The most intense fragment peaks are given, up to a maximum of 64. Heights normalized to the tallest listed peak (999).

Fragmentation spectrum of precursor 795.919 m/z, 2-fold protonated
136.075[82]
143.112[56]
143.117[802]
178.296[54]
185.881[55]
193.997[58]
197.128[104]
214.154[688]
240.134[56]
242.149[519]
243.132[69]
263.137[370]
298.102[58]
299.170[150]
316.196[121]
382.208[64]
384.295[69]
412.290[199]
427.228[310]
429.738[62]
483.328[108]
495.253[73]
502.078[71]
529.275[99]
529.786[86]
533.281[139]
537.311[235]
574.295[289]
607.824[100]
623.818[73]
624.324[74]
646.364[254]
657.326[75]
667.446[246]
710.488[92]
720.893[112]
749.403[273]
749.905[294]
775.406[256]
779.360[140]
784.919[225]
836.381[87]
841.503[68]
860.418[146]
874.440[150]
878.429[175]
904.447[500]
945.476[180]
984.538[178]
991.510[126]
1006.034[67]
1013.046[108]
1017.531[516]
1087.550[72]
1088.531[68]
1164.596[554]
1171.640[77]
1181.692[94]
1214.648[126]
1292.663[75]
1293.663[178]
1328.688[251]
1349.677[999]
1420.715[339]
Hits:
1. [Carbamidomethyl]-LAGQFLEELRNPF: likely
Measured neutral mass: 1589.823 Da
Explained peaks:
143.117 → a1
214.154 → a2
242.149 → b2
243.132 → internal LE
263.137 → y2
299.170 → b3
427.228 → b4
533.281 → y4
574.295 → b5
607.824 → b10++
646.364 → y5
775.406 → y6
904.447 → y7
1017.531 → y8
1164.596 → y9
1214.648 → b10
1292.663 → y10
1328.688 → b11
1349.677 → y11
1420.715 → y12

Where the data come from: Organism of origin: Homo sapiens. The protease used was trypsin. Precursors were fragmented using HCD; instrument: Orbitrap Fusion Lumos.